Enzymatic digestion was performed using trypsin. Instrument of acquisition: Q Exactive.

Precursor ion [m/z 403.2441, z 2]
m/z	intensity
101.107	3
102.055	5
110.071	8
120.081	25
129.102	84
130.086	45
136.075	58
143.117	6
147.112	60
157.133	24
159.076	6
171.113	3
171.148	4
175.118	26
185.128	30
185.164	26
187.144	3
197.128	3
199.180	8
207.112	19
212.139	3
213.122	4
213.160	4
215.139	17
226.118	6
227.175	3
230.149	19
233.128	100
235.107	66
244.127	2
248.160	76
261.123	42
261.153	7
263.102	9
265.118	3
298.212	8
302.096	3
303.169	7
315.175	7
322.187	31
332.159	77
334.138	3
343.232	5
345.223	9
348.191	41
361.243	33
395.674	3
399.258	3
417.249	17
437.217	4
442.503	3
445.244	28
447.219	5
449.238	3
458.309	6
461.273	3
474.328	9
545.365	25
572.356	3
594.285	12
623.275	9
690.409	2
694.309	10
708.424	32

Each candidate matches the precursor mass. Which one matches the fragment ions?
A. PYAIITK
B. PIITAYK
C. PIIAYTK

A fits best. Number of matched b and y ions: 9 for A, 2 for B and 3 for C.

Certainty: high
Peak identities: 147.112 is y1 | 248.160 is y2 | 361.243 is y3 | 474.328 is y4 | 545.365 is y5 | 708.424 is y6 | 261.123 is b2 | 332.159 is b3 | 445.244 is b4 | 129.102 is y1-H2O | 130.086 is y1-NH3 | 230.149 is y2-H2O | 343.232 is y3-H2O | 233.128 is a2 | 417.249 is a4 | 157.133 is internal-AI-CO | 185.128 is internal-AI | 187.144 is internal-IT-CO | 197.128 is internal-IT-H2O | 199.180 is internal-II-CO | 207.112 is internal-YA-CO | 215.139 is internal-IT | 227.175 is internal-II | 235.107 is internal-YA | 298.212 is internal-AII | 348.191 is internal-YAI | 399.258 is internal-AIIT | 461.273 is internal-YAII | 101.107 is imm K | 136.075 is imm Y